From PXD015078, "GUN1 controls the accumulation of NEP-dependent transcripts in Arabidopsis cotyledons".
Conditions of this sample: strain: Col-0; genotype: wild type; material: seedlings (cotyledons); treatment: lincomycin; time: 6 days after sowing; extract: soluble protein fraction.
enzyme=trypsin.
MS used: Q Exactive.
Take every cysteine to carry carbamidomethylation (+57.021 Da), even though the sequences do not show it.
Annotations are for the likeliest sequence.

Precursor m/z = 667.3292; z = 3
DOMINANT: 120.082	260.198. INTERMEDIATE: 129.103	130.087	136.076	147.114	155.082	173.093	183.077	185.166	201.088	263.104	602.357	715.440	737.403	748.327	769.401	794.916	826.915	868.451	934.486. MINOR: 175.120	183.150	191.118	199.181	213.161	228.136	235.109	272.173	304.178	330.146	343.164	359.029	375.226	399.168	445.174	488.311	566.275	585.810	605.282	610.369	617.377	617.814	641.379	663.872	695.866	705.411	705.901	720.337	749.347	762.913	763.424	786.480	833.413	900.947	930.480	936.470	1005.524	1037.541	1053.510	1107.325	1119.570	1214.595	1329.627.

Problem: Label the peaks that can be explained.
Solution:
- imm. F, 120.08
- y2, 260.20
- a2, 173.09
- y1, 147.11
- y1-H2O, 129.10
- y13-CH4SO^2, 737.40
- internal-PG, 155.08
- y14-CH4SO^2, 794.92
- y13^2, 769.40
- b2, 201.09
- internal-FD, 263.10
- b2-H2O, 183.08
- y5, 602.36
- b13-NH3^2, 748.33
- y6, 715.44
- y1-NH3, 130.09
- y14^2, 826.92
- internal-IN, 228.14
- y10-H2O, 1119.57
- y3, 375.23
- internal-FD-CO, 235.11
- internal-NLD, 343.16
- b4-H2O, 445.17
- y7, 786.48
- y12-CH4SO^2, 663.87
- b3-H2O, 330.15
- y11^2, 617.81
- y4, 488.31
- y12^2, 695.87
- internal-FDFR, 566.28
- internal-FR, 304.18

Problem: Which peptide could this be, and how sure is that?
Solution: EAFDFRPGM[+15.9949]M[+15.9949]AINLDLK
ID confidence: secure, 99%

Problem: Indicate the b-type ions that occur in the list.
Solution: b2.

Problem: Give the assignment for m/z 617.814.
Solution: m/z 617.814 is due to y11^2, that is, the last 11 residues (PGMMAINLDLK), charge 2+.

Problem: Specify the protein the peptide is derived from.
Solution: S-adenosylmethionine synthase 3 (METK3, Q9SJL8), residues 339 to 355.